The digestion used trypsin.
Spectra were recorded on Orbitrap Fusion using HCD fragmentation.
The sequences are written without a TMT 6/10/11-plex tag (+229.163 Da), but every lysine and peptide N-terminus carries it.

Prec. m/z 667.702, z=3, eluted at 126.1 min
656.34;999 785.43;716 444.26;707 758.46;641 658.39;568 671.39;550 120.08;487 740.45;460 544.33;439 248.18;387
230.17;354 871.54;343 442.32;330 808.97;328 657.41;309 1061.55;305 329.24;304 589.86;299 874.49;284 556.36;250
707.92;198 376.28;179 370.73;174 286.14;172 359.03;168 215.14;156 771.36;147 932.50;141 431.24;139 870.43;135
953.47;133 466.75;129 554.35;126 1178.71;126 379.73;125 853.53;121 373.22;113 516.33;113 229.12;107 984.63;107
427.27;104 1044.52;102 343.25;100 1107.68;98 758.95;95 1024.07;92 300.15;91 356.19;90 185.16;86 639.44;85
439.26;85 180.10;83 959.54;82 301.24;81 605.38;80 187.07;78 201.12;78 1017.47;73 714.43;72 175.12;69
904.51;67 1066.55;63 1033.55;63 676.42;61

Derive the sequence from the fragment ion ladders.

The precursor at m/z 667.702, charge 3+, has a neutral mass of 2000.084 Da.

y ladder, read from the C-terminal end, beginning with water plus a proton (19.018):
y1 175.12: +156.10 = R
y3 373.22: +198.10 = a gap (could be P + T, in either order)
y4 444.26: +71.04 = A
y6 656.34: +212.08 = a gap (could be D + P, in either order)
y7 771.36: +115.02 = D
y8 870.43: +99.07 = V
y9 1017.47: +147.04 = M(+15.99)
From the last y ion to the whole peptide (MH+): 983.62 = an unassigned stretch

b-ion ladder, read starting at the N-terminus, from a single proton (1.007):
b2 431.24: +430.23 = a gap (could be N + S, after taking off the terminal +229.16, in either order)
b3 544.33: +113.09 = L/I
b4 657.41: +113.08 = L/I
b5 758.46: +101.05 = T
b6 871.54: +113.08 = L/I
b7 984.63: +113.09 = L/I

Sequence with mass gaps: [430.23]LLTLLM(ox)VD[212.08]A[198.10]R. Any L could be I.

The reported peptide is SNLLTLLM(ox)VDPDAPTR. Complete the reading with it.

430.23: (tmt)-SN, 430.238 by calculation
212.08: PD, 212.080 by calculation
198.10: PT, 198.100 by calculation
The whole peptide comes to 2000.082 Da, against 2000.084 measured.

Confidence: confident
What each peak is: 175.12 (y1); 230.17 (whole tag); 356.19 (y3-NH3); 373.22 (y3); 431.24 (b2); 444.26 (y4); 516.33 (a3); 544.33 (b3); 656.34 (y6); 657.41 (b4); 740.45 (b5-H2O); 758.46 (b5); 771.36 (y7); 853.53 (b6-H2O); 870.43 (y8); 871.54 (b6); 953.47 (y9-CH4SO); 984.63 (b7); 1017.47 (y9); 1066.55 (y10-CH4SO)